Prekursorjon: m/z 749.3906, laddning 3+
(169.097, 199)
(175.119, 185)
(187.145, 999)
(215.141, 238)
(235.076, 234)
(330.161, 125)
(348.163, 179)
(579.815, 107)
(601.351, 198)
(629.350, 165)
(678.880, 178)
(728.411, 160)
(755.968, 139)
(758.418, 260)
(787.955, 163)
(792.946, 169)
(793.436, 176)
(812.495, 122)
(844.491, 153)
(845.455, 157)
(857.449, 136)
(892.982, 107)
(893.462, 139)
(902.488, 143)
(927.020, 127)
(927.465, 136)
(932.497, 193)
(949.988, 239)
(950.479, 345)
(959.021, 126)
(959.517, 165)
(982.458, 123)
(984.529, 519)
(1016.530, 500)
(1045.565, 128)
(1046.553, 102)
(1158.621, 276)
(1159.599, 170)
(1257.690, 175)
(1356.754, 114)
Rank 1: M(ox)SINAEEVVVGDLVEVK(me)GGDR (0.45); else M(ox)SINAEEVVVGDLVE(me)VKGGDR (0.15); else M(ox)SINAEEVVVGDLVEVKGGD(me)R (0.10); else M(ox)SINAEEVVVGD(me)LVEVKGGDR (0.10)
Organism: Homo sapiens
Precursor neutral mass: 2245.150 Da
Fragment matches for the first candidate:
(169.097, 199) = ?
(175.119, 185) = y1+
(187.145, 999) = ?
(215.141, 238) = ?
(235.076, 234) = b2+
(330.161, 125) = ?
(348.163, 179) = b3+
(579.815, 107) = y11++
(601.351, 198) = ?
(629.350, 165) = y12++
(678.880, 178) = y13++
(728.411, 160) = y14++
(755.968, 139) = ?
(758.418, 260) = ?
(787.955, 163) = ?
(792.946, 169) = y15++
(793.436, 176) = ?
(812.495, 122) = ?
(844.491, 153) = ?
(845.455, 157) = ?
(857.449, 136) = y16++
(892.982, 107) = y17++
(893.462, 139) = ?
(902.488, 143) = ?
(927.020, 127) = ?
(927.465, 136) = ?
(932.497, 193) = ?
(949.988, 239) = y18++
(950.479, 345) = b18++
(959.021, 126) = ?
(959.517, 165) = ?
(982.458, 123) = ?
(984.529, 519) = ?
(1016.530, 500) = ?
(1045.565, 128) = ?
(1046.553, 102) = ?
(1158.621, 276) = y11+
(1159.599, 170) = ?
(1257.690, 175) = y12+
(1356.754, 114) = y13+

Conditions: The sample analysed here came from Homo sapiens. Conditions of this sample: material: kidney biopsy, formalin-fixed paraffin-embedded; clinical group: focal segmental glomerulosclerosis (children). Protease: trypsin. Data were collected with HCD fragmentation on Q Exactive HF.